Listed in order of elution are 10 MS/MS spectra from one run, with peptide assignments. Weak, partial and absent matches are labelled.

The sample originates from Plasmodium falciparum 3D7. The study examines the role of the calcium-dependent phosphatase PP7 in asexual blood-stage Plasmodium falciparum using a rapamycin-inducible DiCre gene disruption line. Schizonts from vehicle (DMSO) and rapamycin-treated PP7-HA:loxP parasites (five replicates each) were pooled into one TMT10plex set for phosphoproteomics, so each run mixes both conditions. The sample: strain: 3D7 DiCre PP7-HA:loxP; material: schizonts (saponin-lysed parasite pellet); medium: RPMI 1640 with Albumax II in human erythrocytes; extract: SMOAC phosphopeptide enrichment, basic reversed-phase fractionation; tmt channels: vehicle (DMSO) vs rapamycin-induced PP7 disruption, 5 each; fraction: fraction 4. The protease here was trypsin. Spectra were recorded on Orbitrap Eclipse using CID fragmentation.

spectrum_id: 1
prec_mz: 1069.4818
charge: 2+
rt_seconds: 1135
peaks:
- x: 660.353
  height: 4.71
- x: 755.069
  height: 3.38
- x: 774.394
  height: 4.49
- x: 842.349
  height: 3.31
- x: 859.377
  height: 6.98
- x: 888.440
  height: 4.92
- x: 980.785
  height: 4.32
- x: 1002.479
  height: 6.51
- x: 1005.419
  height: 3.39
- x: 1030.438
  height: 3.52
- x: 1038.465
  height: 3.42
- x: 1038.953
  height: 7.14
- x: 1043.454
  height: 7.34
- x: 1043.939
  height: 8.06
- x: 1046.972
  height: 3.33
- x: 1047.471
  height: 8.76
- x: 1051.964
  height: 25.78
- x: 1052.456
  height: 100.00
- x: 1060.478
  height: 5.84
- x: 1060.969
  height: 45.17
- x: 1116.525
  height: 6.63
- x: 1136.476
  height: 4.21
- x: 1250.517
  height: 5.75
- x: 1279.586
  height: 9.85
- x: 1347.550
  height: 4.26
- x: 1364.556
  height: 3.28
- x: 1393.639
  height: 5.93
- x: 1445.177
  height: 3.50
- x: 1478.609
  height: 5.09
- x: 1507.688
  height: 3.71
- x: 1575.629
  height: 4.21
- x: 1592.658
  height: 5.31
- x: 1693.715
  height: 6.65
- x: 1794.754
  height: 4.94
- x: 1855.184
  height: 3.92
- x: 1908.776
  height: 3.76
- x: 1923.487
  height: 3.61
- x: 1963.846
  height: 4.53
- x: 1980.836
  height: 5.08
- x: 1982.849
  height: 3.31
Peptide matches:
#1 (tmt)-NTTNNNNNYNNNNNNR	0.99
PTMs: a TMT 6/10/11-plex tag on the N-terminus; Molecular formula: C79[13C]4H129N32[15N]O34; Mass error: +0.3 ppm; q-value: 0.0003
Marked peaks: precursor-NH3++ 1060.97, b9+ 1279.59, y7+ 859.38, y14+ 1693.72, b8+ 1116.53, b7+ 1002.48, b10+ 1393.64, precursor-H2O++ 1060.48, y10+ 1250.52, y13+ 1592.66, y12+ 1478.61, y15+ 1794.75, b6+ 888.44, b4+ 660.35, b15+ 1963.85, b5+ 774.39, y11-NH3+ 1347.55, y9+ 1136.48, y13-NH3+ 1575.63, b11+ 1507.69, y8-NH3+ 1005.42, y7-NH3+ 842.35, y11+ 1364.56

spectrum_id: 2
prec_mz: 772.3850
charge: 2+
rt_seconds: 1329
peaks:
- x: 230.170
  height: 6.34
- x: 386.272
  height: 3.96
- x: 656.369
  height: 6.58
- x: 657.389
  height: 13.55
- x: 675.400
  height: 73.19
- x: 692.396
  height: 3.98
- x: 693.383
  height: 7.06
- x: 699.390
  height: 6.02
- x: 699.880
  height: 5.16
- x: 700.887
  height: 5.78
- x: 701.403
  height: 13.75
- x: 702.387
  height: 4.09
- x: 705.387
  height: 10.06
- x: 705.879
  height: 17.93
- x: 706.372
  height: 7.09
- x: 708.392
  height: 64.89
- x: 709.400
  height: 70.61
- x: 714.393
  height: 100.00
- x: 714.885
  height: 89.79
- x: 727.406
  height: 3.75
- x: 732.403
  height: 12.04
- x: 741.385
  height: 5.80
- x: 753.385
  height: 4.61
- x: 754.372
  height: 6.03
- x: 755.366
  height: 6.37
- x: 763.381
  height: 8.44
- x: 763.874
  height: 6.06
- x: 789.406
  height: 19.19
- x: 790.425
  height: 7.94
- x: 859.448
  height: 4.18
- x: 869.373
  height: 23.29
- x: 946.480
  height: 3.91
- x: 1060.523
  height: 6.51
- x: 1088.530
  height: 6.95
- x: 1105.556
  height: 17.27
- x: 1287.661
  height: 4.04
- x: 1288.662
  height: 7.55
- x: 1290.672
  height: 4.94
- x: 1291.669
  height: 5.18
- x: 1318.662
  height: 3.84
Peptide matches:
#1 (tmt)-RNSS(ph)DGQNK(tmt)	0.85
#2 (tmt)-RNS(ph)SDGQNK(tmt)	0.10
Too few site-determining ions to place the modification firmly.
PTMs: a TMT 6/10/11-plex tag on the N-terminus, phosphorylation on S4 and a TMT 6/10/11-plex tag on K9; Molecular formula: C53[13C]8H105N18[15N]2O24P; Mass error: -0.2 ppm; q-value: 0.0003
Marked peaks (top candidate): y4+ 675.40, b5+ 869.37, y4-H2O+ 657.39, precursor-H2O++ 763.38, y5+ 790.43, b4-H3PO4+ 656.37, y8-H3PO4+ 1060.52, cleaved tag 230.17, precursor-NH3++ 763.87, y6-H3PO4+ 859.45, b1+ 386.27, y7-H3PO4+ 946.48

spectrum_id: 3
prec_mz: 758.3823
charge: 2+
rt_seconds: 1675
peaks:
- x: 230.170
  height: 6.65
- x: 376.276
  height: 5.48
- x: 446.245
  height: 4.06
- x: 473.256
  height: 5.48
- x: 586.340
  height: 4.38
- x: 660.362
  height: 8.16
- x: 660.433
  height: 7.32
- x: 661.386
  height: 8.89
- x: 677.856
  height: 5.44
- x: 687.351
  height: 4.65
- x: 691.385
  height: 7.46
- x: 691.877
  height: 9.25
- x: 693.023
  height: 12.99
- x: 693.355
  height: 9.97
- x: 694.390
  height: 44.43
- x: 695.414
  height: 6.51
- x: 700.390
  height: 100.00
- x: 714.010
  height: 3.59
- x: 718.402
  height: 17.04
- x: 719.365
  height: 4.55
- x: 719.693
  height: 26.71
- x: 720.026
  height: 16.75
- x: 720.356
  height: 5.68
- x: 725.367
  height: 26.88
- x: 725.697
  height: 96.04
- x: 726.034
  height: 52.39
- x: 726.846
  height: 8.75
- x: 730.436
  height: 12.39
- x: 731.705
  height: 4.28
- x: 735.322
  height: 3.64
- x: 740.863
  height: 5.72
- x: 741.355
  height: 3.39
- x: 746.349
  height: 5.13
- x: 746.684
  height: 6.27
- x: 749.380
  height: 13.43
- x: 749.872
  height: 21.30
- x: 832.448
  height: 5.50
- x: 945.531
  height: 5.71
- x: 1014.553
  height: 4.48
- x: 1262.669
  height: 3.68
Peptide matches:
#1 (tmt)-SSS(ph)INNNNK(tmt)	0.65
#2 (tmt)-S(ph)SSINNNNK(tmt)	0.20
#3 (tmt)-SS(ph)SINNNNK(tmt)	0.15
Too few site-determining ions to place the modification firmly.
Marked peaks (top candidate): b5-H3PO4+ 700.39, precursor-NH3++ 749.87, y4+ 718.40, precursor-H2O++ 749.38, cleaved tag 230.17, y6+ 945.53, y5+ 832.45, y1+ 376.28, b3-H3PO4+ 473.26, y7-H3PO4+ 1014.55, b4-H3PO4+ 586.34

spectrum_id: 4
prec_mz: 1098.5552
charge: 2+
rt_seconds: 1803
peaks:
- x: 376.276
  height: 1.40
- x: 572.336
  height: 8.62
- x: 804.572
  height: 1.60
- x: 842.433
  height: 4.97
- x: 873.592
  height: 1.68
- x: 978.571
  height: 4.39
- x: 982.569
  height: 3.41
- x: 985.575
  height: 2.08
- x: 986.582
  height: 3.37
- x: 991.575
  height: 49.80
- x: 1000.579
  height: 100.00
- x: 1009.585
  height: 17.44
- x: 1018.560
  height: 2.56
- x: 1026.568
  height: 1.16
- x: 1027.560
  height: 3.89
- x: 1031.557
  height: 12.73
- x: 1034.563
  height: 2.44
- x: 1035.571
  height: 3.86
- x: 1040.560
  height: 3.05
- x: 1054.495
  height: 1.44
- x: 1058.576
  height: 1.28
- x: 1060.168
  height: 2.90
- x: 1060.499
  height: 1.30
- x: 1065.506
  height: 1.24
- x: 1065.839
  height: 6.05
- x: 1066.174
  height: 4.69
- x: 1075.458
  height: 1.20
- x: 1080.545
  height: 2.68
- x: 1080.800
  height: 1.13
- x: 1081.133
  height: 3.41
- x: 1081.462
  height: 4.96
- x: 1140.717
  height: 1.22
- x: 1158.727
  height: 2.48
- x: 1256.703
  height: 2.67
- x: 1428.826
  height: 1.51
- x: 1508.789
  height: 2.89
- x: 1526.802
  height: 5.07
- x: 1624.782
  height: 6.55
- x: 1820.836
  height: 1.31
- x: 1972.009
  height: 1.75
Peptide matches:
#1 (tmt)-ARDGGSS(ph)PTSS(ph)AK(tmt)K(tmt)	0.50
#2 (tmt)-ARDGGSS(ph)PTS(ph)SAK(tmt)K(tmt)	0.15
#3 (tmt)-ARDGGS(ph)SPTSS(ph)AK(tmt)K(tmt)	0.10
#4 (tmt)-ARDGGSS(ph)PT(ph)SSAK(tmt)K(tmt)	0.05
Too few site-determining ions to place the modification firmly.
Marked peaks (top candidate): b3+ 572.34, y11+ 1624.78, y11-H3PO4+ 1526.80, b7-H3PO4+ 842.43, y7+ 1256.70, y7-H3PO4+ 1158.73, y4-H3PO4+ 873.59, y3+ 804.57, y1+ 376.28, b13+ 1820.84

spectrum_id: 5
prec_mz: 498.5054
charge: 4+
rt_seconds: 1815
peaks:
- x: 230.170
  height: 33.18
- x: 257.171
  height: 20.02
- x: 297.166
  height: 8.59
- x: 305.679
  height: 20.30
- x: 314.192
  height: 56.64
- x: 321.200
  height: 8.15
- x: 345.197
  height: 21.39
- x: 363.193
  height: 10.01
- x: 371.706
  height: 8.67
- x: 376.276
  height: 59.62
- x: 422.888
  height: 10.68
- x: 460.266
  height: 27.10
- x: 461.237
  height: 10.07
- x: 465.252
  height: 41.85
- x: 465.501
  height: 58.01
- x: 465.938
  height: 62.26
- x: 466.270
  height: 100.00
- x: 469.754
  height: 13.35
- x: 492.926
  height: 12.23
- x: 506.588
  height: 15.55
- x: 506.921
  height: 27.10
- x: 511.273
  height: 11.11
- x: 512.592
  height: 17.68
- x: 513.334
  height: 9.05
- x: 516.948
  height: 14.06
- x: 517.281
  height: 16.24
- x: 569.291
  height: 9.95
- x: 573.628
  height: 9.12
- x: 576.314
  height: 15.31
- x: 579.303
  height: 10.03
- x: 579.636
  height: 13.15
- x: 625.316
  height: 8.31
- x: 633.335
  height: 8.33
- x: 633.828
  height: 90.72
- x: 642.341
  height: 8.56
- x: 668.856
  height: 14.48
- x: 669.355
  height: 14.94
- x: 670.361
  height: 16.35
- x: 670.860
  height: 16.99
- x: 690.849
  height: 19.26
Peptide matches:
#1 (tmt)-DNHK(tmt)S(ph)EDNHK(tmt)	0.99
PTMs: a TMT 6/10/11-plex tag on the N-terminus, a TMT 6/10/11-plex tag on K4, phosphorylation on S5 and a TMT 6/10/11-plex tag on K10; Molecular formula: C72[13C]12H135N21[15N]3O29P; Mass error: +2.4 ppm; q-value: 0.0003
Marked peaks: b7-H3PO4++ 633.83, y1+ 376.28, y3++ 314.19, cleaved tag 230.17, b1+ 345.20, y3-NH3++ 305.68, y2++ 257.17, b8-H3PO4++ 690.85, b6-H3PO4++ 576.31, y4-NH3++ 363.19, y2+ 513.33, y4++ 371.71

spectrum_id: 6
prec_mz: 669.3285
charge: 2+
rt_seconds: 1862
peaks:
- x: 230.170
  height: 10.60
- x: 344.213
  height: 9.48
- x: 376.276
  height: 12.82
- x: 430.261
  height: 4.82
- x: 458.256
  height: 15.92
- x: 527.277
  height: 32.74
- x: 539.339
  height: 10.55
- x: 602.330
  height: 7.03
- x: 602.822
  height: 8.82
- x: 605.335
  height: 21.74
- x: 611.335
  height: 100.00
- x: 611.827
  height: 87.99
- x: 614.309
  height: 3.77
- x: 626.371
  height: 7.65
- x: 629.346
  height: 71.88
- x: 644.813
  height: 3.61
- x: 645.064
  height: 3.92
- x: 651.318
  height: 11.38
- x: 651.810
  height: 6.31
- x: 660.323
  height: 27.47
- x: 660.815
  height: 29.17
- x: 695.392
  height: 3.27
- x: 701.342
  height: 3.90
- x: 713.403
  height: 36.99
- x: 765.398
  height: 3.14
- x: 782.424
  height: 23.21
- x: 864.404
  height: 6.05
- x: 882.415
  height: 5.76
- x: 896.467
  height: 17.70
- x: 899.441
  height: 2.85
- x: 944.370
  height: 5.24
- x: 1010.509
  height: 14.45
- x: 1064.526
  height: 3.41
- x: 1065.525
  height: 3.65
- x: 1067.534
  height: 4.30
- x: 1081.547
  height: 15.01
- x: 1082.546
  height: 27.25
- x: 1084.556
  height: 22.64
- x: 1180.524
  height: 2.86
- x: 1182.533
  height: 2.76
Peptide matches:
#1 (tmt)-NNS(ph)SSYK(tmt)	0.98
PTMs: a TMT 6/10/11-plex tag on the N-terminus, phosphorylation on S3 and a TMT 6/10/11-plex tag on K7; Molecular formula: C48[13C]8H91N12[15N]2O21P; Mass error: -0.4 ppm; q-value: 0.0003
Marked peaks: y4+ 713.40, b3-H3PO4+ 527.28, precursor-NH3++ 660.82, precursor-H2O++ 660.32, y5-H3PO4+ 782.42, y6-H3PO4+ 896.47, b2+ 458.26, y1+ 376.28, cleaved tag 230.17, y2+ 539.34, b1+ 344.21, y3+ 626.37, b6-H3PO4+ 864.40, b6-H2O+ 944.37, a2+ 430.26, b5-H3PO4+ 701.34, b4-H3PO4+ 614.31, y4-H2O+ 695.39

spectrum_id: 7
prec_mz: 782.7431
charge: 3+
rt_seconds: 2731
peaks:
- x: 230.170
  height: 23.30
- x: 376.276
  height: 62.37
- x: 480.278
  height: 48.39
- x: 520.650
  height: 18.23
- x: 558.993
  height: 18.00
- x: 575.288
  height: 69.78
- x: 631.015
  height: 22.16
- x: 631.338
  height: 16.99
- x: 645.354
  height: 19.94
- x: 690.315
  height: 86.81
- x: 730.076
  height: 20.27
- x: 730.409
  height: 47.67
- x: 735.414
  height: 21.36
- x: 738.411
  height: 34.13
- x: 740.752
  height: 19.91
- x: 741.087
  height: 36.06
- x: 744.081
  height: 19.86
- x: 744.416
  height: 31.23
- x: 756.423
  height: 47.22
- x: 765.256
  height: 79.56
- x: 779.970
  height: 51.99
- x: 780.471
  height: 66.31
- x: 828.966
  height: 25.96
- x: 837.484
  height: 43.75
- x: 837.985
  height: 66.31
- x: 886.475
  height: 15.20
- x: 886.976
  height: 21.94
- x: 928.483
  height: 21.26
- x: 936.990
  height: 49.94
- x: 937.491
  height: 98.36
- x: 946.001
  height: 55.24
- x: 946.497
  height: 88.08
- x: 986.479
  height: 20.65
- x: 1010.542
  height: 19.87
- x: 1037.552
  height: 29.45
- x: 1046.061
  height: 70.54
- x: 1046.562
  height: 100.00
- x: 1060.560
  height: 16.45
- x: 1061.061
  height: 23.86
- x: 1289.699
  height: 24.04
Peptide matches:
#1 (tmt)-ETDDK(tmt)IESGS(ph)VRDK(tmt)	0.65
#2 (tmt)-ETDDK(tmt)IES(ph)GSVRDK(tmt)	0.25
Too few site-determining ions to place the modification firmly.
Marked peaks (top candidate): b13-H3PO4++ M+1 937.49, b4+ 690.32, b3+ 575.29, y10-H3PO4++ M+1 780.47, y11-H3PO4++ M+1 837.99, y1+ 376.28, y10-H3PO4++ 779.97, b13-H3PO4++ 936.99, y7-H3PO4++ 480.28, y11-H3PO4++ 837.48, y10++ 828.97, b7+ 1289.70, cleaved tag 230.17, y11++ M+1 886.98, b7++ 645.35, y11++ 886.48

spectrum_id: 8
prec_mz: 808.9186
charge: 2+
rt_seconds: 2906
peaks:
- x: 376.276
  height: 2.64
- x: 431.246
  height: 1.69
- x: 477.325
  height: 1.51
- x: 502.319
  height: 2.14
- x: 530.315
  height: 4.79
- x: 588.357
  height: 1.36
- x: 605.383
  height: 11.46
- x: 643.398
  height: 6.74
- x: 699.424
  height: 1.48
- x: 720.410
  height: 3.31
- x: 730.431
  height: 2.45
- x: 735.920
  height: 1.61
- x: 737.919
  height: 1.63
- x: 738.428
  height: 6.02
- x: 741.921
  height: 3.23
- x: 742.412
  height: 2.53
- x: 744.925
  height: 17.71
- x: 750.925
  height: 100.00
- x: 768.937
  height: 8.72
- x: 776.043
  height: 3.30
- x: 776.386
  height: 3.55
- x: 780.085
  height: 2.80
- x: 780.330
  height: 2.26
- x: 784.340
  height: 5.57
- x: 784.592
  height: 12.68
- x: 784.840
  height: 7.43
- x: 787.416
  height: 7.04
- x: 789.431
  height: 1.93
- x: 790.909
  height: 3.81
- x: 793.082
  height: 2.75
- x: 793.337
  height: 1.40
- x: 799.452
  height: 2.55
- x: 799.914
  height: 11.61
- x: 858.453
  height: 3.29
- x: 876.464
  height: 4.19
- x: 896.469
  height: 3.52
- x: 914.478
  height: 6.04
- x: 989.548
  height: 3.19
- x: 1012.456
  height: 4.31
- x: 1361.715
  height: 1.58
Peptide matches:
#1 (tmt)-SNVISS(ph)DQTK(tmt)	0.95
PTMs: a TMT 6/10/11-plex tag on the N-terminus, phosphorylation on S6 and a TMT 6/10/11-plex tag on K10; Molecular formula: C59[13C]8H116N15[15N]2O26P; Mass error: +0.1 ppm; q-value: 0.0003
Marked peaks: precursor-H2O++ 799.91, y3+ 605.38, b4+ 643.40, b7-H3PO4+ 914.48, b3+ 530.32, b7+ 1012.46, y6-H3PO4+ 876.46, y4+ 720.41, y7-H3PO4+ 989.55, y1+ 376.28, b6-H3PO4+ 799.45, b5+ 730.43, a3+ 502.32, y5-H3PO4+ 789.43, b2+ 431.25, y2+ 477.33, y3-NH3+ 588.36

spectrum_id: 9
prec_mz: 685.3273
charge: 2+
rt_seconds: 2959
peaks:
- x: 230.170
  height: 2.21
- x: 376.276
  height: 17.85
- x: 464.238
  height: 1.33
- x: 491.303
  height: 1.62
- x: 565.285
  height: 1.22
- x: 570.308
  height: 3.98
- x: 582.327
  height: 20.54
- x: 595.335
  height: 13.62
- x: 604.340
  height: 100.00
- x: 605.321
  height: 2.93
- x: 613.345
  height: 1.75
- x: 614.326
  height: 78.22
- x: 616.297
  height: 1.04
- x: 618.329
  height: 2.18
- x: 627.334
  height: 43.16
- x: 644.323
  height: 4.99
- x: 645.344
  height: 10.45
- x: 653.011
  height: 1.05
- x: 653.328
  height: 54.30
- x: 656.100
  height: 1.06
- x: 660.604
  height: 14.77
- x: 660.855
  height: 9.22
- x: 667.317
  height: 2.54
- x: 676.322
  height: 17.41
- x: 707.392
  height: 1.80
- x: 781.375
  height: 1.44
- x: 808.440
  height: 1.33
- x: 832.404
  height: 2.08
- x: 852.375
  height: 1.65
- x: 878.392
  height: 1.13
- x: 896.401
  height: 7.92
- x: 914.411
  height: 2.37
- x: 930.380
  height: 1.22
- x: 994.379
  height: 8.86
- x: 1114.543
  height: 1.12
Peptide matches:
#1 (tmt)-SM(ox)TS(ph)FDK(tmt)	0.90
PTMs: a TMT 6/10/11-plex tag on the N-terminus, oxidation on M2, phosphorylation on S4 and a TMT 6/10/11-plex tag on K7; Molecular formula: C50[13C]8H95N10[15N]2O21PS; Mass error: -0.1 ppm; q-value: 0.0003
Marked peaks: precursor-CH4SO++ 653.33, y1+ 376.28, precursor-H2O++ 676.32, b6+ 994.38, b6-H3PO4+ 896.40, cleaved tag 230.17, y4-H3PO4+ 707.39, y2+ 491.30, b5-H3PO4+ 781.38, y5-H3PO4+ 808.44, b2+ 464.24, b6-CH4SO+ 930.38, b3+ 565.29

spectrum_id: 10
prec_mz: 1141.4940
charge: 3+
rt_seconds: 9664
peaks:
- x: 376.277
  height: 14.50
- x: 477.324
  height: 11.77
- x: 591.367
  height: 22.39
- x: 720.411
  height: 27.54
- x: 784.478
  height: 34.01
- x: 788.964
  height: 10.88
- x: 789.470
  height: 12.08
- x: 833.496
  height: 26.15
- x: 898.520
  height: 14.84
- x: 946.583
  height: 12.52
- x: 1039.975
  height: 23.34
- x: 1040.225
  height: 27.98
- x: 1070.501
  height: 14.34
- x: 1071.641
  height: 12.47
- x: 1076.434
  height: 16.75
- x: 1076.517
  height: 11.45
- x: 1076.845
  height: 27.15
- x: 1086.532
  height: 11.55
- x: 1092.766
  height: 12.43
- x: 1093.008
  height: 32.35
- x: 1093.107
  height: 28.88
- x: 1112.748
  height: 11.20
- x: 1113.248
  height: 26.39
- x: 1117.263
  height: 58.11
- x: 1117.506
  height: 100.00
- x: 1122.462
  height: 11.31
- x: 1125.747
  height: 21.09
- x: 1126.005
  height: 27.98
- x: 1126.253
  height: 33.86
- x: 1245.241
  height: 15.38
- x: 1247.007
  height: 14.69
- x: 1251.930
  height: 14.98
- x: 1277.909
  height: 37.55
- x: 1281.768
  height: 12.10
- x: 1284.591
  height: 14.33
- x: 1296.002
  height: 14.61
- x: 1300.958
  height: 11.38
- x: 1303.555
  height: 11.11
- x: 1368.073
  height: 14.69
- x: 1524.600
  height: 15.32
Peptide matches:
#1 (tmt)-DVNLINNM(ox)NS(ph)DMDFS(ph)DDMLLENTK(tmt)	0.35
#2 (tmt)-DVNLINNMNS(ph)DM(ox)DFS(ph)DDMLLENTK(tmt)	0.25
#3 (tmt)-DVNLINNMNS(ph)DMDFS(ph)DDM(ox)LLENTK(tmt)	0.25
Too few site-determining ions to place the modification firmly.
Marked peaks (top candidate): b5+ 784.48, y4+ 720.41, y5+ 833.50, y3+ 591.37, b6+ 898.52, y1+ 376.28, y6+ 946.58, y2+ 477.32